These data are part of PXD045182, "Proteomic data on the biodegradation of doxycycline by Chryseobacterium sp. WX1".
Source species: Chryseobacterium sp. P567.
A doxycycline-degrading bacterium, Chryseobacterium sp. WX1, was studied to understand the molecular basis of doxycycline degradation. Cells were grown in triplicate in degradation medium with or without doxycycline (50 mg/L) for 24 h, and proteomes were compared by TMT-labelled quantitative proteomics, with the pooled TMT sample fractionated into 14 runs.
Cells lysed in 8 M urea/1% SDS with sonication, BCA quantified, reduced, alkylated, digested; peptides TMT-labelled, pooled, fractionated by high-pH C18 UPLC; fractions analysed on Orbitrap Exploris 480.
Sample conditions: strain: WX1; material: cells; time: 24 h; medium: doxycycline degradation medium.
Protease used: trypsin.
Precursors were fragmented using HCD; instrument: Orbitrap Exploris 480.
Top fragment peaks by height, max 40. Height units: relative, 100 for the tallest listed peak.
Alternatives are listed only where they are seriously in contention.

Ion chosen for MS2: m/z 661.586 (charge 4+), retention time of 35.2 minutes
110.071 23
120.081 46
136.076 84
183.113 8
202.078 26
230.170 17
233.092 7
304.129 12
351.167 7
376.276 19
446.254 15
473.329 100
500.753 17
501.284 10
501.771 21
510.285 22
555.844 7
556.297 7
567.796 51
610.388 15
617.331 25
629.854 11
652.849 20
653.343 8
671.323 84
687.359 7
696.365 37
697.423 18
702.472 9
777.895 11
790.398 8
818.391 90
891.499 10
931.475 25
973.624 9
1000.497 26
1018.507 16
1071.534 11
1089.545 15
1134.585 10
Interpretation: [TMT6plex]-YYDFLSAYSAVN[Deamidated]QGHSHPK[TMT6plex] (0.95)
Modified residues: a TMT 6/10/11-plex tag on the N-terminus, deamidation on N12 and a TMT 6/10/11-plex tag on K19; Molecular formula: C116[13C]8H177N27[15N]2O35; Matched intensity: 86%; Bond coverage: 16 of 18; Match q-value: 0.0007
Explained peaks: 376.276: y1 +K[TMT6plex] | 473.329: y2 +P | 610.388: y3 +H | 697.423: y4 +S | 891.499: y6 +GH | 446.254: y6 2+ | 510.285: y7 2+ +Q | 1134.585: y8 +N[Deamidated] | 567.796: y8 2+ | 617.331: y9 2+ +V | 652.849: y10 2+ +A | 696.365: y11 2+ +S | 777.895: y12 2+ +Y | 556.297: b2 +[TMT6plex]-YY | 671.323: b3 +D | 818.391: b4 +F | 931.475: b5 +L | 1018.507: b6 +S | 1089.545: b7 +A | 501.771: y7-NH3 2+ | 687.359: y11-H2O 2+ | 1000.497: b6-H2O | 1071.534: b7-H2O | 790.398: a4 | 110.071: immonium H | 120.081: immonium F | 136.076: immonium Y | 230.170: cleaved tag